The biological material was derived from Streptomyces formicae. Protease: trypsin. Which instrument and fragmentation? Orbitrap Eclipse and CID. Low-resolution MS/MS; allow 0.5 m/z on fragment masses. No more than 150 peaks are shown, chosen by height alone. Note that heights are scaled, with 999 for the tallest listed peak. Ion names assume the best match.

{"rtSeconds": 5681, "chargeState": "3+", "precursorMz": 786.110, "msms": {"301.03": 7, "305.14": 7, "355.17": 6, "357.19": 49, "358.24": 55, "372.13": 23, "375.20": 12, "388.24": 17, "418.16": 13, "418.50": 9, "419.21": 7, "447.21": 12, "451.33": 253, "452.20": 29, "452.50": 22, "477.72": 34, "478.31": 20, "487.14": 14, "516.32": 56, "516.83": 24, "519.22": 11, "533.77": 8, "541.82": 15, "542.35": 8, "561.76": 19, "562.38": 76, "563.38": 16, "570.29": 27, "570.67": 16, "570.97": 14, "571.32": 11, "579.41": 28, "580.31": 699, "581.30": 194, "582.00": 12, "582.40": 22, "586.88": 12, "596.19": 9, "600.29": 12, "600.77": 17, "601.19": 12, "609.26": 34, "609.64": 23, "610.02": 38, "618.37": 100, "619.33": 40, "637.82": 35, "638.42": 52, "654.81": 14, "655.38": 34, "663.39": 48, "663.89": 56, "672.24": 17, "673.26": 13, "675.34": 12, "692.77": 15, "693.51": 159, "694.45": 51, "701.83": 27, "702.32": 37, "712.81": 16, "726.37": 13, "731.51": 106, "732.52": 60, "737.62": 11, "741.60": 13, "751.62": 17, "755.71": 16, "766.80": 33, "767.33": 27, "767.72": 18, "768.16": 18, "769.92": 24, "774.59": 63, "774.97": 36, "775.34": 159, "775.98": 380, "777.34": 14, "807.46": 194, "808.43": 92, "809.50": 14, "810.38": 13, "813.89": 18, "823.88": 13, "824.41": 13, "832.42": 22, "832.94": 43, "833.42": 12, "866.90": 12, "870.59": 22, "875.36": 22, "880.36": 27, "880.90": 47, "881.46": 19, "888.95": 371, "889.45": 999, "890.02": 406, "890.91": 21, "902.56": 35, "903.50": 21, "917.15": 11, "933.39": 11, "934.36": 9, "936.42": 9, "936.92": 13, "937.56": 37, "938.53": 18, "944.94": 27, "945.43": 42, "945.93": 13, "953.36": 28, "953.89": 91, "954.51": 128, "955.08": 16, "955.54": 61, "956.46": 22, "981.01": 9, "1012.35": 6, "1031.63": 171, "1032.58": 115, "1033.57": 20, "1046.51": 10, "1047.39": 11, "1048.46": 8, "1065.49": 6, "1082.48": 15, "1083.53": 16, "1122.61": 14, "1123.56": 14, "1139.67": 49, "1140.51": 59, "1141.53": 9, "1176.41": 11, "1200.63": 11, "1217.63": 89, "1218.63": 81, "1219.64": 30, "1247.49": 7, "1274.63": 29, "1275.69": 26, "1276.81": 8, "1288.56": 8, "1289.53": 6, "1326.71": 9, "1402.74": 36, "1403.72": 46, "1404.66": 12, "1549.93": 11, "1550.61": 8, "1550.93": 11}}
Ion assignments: y1 at 451.33 | y2 at 580.31 | y3 at 693.51 | y4 at 807.46 | y5 at 954.51 | y5++ at 477.72 | y7 at 1139.67 | y7++ at 570.29 | y8++ at 663.39 | b3 at 618.37 | b4 at 731.51 | b6 at 902.56 | b7 at 1031.63 | b7++ at 516.32 | b8 at 1217.63 | b9 at 1274.63 | b9++ at 637.82 | b10 at 1402.74 | b10++ at 701.83 | b11++ at 775.34 | b12++ at 832.42 | b13++ at 889.45 | b14++ at 953.89 | y5-NH3 at 937.56 | y1 isotope at 452.20 | y2 isotope at 581.30 | b3 isotope at 619.33 | y3 isotope at 694.45 | b4 isotope at 732.52 | y4 isotope at 808.43 | b6 isotope at 903.50 | y5-NH3 isotope at 938.53 | b7 isotope at 1032.58 | b8 isotope at 1218.63 | b9 isotope at 1275.69
Match: [TMTpro]-LTVIGNEWGQFNIEK[TMTpro] (near certain)
PTMs: a TMTpro tag on the N-terminus and a TMTpro tag on K15
Elemental formula: C96[13C]14H172N22[15N]4O30
Explained intensity: 56%
Backbone bonds with an ion: 11 of 14
Protein's organism: Streptomyces formicae
Residues the ladder does not order: L1-V3, G5-N6